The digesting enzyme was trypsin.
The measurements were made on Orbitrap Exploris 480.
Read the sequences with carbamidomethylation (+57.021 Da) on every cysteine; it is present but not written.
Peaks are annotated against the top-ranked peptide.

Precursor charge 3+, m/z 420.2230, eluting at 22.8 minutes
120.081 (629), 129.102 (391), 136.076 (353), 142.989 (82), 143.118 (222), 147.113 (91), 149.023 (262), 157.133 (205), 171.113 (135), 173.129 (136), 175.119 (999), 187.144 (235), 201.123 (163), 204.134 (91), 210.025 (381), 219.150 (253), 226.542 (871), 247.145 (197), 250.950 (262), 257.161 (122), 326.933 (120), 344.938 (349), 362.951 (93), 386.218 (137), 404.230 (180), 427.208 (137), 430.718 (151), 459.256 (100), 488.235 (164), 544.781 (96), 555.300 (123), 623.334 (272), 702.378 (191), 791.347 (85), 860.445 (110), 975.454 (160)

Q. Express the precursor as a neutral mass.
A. 1257.647 Da, obtained as 3 × (m/z − 1.00728).

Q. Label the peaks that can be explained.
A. {"y1 +R": 175.119, "y3 +HD": 427.208, "y4 +K": 555.300, "y5 +F": 702.378, "y7 +SA": 860.445, "y7++": 430.718, "y8 +D": 975.454, "y8++": 488.235, "y9++ +L": 544.781, "b2 +VA": 171.113, "a2": 143.118, "imm. F": 120.081}

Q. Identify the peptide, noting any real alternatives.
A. VALDSAFKHDR
Probability correct: 99%

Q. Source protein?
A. 3-hydroxyisobutyryl-CoA hydrolase (FOMPIDRAFT_126076, S8FBQ0, Fomitopsis schrenkii), residues 240 to 250.

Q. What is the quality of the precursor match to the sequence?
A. Calculation gives m/z 420.2228, hence an error of +0.5 ppm.

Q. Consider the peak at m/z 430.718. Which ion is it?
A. m/z 430.718: y7++, the last 7 residues (SAFKHDR), charge 2+.

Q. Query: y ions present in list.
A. y1, y3, y4, y5, y7, y8 and y9.